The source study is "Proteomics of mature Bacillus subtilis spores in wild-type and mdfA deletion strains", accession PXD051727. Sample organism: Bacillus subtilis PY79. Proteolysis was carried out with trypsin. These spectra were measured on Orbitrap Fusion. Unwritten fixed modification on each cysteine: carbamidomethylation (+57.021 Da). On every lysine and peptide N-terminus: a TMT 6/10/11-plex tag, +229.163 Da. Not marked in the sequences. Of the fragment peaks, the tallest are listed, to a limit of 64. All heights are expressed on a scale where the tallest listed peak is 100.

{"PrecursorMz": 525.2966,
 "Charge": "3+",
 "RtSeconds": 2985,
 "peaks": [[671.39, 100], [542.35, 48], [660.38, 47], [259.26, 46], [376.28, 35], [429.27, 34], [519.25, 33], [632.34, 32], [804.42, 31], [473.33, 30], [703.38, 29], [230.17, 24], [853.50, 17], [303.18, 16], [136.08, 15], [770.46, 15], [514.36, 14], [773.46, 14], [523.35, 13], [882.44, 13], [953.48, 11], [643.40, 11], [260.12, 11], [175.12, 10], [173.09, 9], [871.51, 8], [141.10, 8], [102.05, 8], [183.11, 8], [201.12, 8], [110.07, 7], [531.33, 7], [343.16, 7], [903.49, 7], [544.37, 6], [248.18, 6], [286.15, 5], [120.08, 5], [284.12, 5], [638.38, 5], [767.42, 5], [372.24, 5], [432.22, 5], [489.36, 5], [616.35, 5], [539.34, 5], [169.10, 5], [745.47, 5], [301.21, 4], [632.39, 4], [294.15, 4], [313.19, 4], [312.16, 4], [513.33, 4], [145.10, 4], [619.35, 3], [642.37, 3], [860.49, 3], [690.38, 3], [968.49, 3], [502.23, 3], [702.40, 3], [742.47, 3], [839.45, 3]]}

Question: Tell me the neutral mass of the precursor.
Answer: 1572.868 Da, which is the difference m/z − 1.00728 multiplied by 3.

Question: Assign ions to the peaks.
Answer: b5+ 671.39; b4+ 542.35; b3+ 429.27; y4+ 519.25; y5+ 632.34; y7+ 804.42; y6+ 703.38; cleaved tag 230.17; b7-H2O+ 853.50; y2+ 303.18; b6+ 770.46; a4+ 514.36; a5+ 643.40; y1+ 175.12; int TA 173.09; b7+ 871.51; imm. E 102.05; int VT-H2O 183.11; int VT 201.12; y8+ 903.49; y2-NH3+ 286.15; b2+ 372.24; y3+ 432.22; b1+ 301.21; int TA-CO 145.10; y4-NH3+ 502.23; a6+ 742.47

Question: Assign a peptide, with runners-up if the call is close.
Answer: AAGIEVTAISEQR, 99%

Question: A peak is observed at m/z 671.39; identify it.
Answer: m/z: 671.39 | Ion: b5+ | Description: the first 5 residues (AAGIE), charge 1+